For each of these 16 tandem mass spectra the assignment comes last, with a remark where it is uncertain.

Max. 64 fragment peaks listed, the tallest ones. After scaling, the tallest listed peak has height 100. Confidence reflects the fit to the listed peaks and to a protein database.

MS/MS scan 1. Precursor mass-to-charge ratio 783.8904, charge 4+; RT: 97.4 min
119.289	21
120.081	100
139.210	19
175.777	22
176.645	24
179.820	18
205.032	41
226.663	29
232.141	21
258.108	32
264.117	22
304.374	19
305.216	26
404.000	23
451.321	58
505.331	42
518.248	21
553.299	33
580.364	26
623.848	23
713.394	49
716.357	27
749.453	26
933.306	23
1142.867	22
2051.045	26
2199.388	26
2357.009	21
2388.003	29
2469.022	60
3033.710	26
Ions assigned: -
Interpretation: no confident match

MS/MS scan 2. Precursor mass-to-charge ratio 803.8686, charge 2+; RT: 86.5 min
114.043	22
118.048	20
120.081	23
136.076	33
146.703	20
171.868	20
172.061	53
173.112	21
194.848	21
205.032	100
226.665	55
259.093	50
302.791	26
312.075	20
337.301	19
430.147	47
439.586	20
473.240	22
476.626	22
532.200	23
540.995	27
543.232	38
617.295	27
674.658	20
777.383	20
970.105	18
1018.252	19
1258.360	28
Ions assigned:
- imm. Y, 136.076
- y5, 473.240
- y7, 617.295
Interpretation: [Acetyl]-AAEWGGGVGYSGSGPGR, 60%

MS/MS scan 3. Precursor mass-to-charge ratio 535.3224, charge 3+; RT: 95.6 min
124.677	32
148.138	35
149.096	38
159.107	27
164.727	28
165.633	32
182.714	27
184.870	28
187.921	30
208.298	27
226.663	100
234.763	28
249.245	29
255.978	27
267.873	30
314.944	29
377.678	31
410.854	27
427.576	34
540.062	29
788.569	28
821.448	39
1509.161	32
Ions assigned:
- y6 2+, 377.678
Interpretation: [TMTpro]-K[TMTpro]ILMSTM[Oxidation]R, 30%; else [TMTpro]-K[TMTpro]ILM[Oxidation]STMR, 25%

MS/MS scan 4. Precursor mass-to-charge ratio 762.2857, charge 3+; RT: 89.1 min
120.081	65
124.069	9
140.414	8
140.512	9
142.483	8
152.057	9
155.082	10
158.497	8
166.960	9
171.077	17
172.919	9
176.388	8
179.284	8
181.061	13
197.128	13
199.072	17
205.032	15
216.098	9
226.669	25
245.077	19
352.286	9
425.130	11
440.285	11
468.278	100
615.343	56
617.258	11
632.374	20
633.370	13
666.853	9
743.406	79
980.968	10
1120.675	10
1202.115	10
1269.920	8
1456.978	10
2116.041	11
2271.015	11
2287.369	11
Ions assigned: -
Interpretation: unknown

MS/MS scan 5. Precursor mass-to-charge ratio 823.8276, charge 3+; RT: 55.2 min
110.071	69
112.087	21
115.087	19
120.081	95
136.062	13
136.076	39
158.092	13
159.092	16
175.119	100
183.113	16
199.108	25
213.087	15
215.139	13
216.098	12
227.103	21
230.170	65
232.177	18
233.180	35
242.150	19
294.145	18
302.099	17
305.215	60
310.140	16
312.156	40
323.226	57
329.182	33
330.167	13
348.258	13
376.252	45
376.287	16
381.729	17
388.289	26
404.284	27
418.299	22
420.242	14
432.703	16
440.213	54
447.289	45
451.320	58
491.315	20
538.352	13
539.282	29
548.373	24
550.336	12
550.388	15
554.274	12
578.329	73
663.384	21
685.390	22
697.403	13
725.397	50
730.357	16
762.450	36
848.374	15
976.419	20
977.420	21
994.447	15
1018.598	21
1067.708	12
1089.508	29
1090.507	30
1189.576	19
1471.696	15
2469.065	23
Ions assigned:
- tag ion, 305.215
- a1, 376.287
- b1, 404.284
- y1, 451.320
- b2, 491.315
- y2, 548.373
- y4, 1067.708
Interpretation: [TMTpro]-VSMPDVELNLK[TMTpro]SPK[TMTpro], 50%

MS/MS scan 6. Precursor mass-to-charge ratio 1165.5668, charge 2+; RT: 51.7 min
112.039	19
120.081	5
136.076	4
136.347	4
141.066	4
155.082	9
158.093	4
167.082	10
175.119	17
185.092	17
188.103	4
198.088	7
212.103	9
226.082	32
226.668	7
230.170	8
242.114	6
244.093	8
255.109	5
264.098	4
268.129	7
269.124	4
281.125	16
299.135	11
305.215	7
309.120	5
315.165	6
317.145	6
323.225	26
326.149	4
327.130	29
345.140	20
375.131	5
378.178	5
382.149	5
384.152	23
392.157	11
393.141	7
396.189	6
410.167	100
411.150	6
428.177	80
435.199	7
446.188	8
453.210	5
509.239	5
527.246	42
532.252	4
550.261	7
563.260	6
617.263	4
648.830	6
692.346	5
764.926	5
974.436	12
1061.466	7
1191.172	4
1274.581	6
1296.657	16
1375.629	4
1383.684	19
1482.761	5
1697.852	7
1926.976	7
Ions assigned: -
Interpretation: unknown

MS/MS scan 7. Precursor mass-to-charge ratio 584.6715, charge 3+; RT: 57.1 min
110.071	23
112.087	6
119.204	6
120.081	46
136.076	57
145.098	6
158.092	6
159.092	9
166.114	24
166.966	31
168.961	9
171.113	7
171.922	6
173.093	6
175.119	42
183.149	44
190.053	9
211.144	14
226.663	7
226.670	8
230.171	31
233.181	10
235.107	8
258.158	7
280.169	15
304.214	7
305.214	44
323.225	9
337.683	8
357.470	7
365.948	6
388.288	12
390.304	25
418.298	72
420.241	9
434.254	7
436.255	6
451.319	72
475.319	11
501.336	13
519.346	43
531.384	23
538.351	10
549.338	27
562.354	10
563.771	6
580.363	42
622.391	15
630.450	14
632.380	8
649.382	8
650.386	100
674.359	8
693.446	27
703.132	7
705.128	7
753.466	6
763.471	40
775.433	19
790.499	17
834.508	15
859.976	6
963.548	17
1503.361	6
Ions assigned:
- imm. R-NH3, 112.087
- imm. Y, 136.076
- y1-NH3, 158.092
- y2 2+, 166.114
- y1, 175.119
- y4 2+, 280.169
- tag ion, 305.214
- y5 2+, 337.683
- a1, 390.304
- b1, 418.298
- b2, 531.384
- b3, 630.450
- y5, 674.359
Interpretation: [TMTpro]-LIVAYVDDLDRR, 85%

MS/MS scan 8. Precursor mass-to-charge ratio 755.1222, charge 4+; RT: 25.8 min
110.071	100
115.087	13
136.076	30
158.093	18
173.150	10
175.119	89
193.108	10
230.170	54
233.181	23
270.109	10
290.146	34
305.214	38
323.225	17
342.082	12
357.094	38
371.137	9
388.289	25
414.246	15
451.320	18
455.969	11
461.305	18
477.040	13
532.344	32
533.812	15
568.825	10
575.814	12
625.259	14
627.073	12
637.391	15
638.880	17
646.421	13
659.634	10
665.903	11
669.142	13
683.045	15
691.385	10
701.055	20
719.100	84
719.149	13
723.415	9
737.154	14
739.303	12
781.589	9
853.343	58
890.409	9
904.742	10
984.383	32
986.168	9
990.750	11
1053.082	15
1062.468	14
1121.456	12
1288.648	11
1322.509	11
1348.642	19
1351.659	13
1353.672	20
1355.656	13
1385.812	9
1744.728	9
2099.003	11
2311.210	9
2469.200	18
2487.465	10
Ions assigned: -
Interpretation: unassigned

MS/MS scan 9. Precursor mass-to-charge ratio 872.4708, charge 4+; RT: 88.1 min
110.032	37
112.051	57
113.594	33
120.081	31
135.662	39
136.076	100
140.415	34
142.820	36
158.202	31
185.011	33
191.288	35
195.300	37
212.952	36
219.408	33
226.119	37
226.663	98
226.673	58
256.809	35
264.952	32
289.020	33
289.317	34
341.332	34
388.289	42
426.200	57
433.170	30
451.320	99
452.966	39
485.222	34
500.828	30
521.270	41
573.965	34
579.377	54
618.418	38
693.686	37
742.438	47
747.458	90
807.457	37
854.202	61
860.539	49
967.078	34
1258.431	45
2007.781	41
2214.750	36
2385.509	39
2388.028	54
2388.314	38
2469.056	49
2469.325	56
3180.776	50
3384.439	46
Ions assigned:
- imm. F, 120.081
- imm. Y, 136.076
- int PEAQ, 426.200
- y1, 451.320
- y2, 579.377
- b3, 618.418
- y3, 742.438
- b4, 747.458
- b5, 860.539
Interpretation: [TMTpro]-TVLELMNPEAQLPQVYPFAADLYQK[TMTpro], 90%

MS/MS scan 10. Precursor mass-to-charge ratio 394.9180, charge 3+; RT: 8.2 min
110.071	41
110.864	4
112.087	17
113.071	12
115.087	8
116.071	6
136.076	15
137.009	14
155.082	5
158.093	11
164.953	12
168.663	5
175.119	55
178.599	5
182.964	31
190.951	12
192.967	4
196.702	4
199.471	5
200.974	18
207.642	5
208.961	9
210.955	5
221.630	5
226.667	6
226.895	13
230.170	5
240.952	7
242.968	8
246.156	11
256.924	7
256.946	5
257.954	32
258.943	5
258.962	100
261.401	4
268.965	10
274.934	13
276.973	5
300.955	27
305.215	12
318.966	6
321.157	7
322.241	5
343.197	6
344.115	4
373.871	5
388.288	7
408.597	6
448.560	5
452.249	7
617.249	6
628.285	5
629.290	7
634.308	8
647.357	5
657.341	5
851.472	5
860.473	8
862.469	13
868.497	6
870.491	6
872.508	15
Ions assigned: -
Interpretation: no peptide assigned

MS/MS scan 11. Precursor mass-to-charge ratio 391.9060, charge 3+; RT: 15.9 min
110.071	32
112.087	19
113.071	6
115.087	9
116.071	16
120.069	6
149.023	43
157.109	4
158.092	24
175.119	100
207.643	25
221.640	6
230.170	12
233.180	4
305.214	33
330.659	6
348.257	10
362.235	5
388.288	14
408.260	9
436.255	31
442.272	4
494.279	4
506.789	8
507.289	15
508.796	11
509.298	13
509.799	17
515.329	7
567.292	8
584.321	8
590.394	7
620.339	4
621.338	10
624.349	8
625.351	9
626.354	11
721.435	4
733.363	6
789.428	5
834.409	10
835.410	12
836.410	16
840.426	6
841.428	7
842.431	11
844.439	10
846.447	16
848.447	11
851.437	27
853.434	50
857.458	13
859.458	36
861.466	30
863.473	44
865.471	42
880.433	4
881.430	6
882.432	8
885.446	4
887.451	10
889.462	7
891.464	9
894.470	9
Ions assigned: -
Interpretation: none found

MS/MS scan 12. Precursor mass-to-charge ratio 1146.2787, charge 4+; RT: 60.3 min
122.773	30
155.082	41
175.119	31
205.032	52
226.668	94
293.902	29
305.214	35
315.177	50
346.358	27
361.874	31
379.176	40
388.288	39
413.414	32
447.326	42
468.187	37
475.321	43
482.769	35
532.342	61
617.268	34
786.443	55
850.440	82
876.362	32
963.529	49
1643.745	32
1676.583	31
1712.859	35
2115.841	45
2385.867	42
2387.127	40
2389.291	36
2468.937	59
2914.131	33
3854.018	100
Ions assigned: -
Interpretation: no confident match

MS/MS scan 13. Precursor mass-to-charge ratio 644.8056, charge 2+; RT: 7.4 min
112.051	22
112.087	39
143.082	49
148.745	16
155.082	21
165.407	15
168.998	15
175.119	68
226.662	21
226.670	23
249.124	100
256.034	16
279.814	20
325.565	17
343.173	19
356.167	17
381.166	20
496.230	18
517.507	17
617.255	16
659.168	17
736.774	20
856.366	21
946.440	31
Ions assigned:
- imm. R-NH3, 112.087
- y1, 175.119
- b3, 343.173
- y10, 946.440
Interpretation: [Acetyl]-GSRPPCGATSSAR, 60%

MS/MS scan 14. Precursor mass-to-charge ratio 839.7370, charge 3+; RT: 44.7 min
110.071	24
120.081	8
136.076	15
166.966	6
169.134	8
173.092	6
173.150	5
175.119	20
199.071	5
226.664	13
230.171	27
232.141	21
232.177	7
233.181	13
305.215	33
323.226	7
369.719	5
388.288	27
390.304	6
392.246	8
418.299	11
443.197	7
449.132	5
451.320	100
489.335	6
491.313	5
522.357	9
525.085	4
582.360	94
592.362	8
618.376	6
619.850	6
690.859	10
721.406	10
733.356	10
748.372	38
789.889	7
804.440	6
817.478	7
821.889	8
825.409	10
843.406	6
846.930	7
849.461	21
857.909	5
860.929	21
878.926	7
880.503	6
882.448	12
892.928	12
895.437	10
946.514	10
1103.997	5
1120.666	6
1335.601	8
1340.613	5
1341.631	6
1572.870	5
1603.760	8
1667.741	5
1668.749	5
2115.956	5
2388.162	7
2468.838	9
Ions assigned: -
Interpretation: unassigned

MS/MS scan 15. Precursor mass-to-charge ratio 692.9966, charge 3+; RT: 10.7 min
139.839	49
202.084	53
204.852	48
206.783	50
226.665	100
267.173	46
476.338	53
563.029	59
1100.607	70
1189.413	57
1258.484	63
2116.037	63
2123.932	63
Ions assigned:
- y11, 1100.607
Interpretation: [TMTpro]-CDSHDDPALGLVSGQCR, 50%

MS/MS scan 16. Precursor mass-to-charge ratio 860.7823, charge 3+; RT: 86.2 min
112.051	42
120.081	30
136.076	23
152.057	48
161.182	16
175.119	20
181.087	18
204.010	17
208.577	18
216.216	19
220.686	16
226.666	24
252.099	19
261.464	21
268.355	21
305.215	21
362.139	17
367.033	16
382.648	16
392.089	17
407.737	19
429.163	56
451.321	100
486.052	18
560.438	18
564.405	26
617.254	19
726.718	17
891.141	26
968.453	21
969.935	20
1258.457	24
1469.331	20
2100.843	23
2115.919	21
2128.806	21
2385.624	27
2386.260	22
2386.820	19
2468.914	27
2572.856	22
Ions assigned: -
Interpretation: unidentified

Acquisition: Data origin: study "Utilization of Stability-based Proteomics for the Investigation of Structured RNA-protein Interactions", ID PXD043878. Sample species: Homo sapiens. LNCaP nuclear lysates treated with RNA ligands; SPROX, TPP or triple helix pulldown; iFASP digestion, TMT 16-plex labelling, offline C18 cleanup; LC-MS/MS on Orbitrap Exploris 480. The sample: strain: LNCaP; material: nuclear lysate. enzyme=trypsin. Instrument: Orbitrap Exploris 480, HCD.